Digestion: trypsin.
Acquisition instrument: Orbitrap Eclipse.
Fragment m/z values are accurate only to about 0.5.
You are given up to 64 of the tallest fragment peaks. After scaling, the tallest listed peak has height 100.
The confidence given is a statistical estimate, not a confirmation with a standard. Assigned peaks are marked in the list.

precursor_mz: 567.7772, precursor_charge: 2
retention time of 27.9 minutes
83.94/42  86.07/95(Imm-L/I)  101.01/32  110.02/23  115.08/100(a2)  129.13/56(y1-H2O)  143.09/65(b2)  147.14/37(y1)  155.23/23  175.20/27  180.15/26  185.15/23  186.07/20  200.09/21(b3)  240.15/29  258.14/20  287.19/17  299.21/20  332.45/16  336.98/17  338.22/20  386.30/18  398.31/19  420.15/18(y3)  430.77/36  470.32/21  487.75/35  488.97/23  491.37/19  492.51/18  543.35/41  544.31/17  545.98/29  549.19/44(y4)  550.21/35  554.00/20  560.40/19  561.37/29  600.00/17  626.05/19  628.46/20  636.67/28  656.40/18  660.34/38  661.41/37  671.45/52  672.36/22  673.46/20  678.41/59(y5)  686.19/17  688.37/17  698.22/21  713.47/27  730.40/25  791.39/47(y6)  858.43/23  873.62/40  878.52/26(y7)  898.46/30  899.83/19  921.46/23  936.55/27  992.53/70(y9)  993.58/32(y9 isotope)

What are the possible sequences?
AAGGSLEEC(+57.02)LK
ID confidence: 99%

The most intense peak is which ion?
The peak at m/z 115.08 comes from a2, that is, the first 2 residues (AA), charge 1+, minus CO.